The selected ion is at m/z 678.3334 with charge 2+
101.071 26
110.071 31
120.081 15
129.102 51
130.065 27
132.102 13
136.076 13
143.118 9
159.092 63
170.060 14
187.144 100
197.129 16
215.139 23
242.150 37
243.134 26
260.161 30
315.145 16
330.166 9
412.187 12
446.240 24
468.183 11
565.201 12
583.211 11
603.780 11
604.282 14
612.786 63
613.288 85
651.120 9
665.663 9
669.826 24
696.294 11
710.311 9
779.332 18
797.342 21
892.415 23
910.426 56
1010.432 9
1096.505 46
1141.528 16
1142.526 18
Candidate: TLDENHSIWQL (prob. 99%)
PTMs: none; Molecular formula: C60H90N16O20; Calculated monoisotopic mass: 1354.6517 Da; Bond coverage: 7 of 10; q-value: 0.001; Observed mass: 1354.652 Da; Order not shown by the fragments: T1-L2, E4-H6
Fragment annotation: 132.102: y1 | 260.161: y2 | 446.240: y3 | 1141.528: y9 | 215.139: b2 | 330.166: b3 | 710.311: b6 | 797.342: b7 | 910.426: b8 | 1096.505: b9 | 612.786: b10 2+ | 242.150: y2-H2O | 243.134: y2-NH3 | 197.129: b2-H2O | 779.332: b7-H2O | 892.415: b8-H2O | 603.780: b10-H2O 2+ | 187.144: a2 | 669.826: precursor-NH3 2+ | 315.145: WQ internal | 468.183: ENHS internal | 101.071: imm Q | 110.071: imm H | 159.092: imm W | 604.282: b10-H2O 2+ isotope | 613.288: b10 2+ isotope | 1142.526: y9 isotope

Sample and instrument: Species: Homo sapiens. Conditions of this sample: run type: fraction series; strain: SK-N-MC expressing HLA-A*02:01; material: cells; health: Ewing sarcoma; treatment: interferon gamma; dose: 100 IU/mL; time: 24 h; extract: HLA class I peptides (bb7.2 immunoprecipitation); fraction: 8. No protease digestion was performed before the peptides were measured. The mass spectrometer used was Orbitrap Fusion, with HCD as the fragmentation method.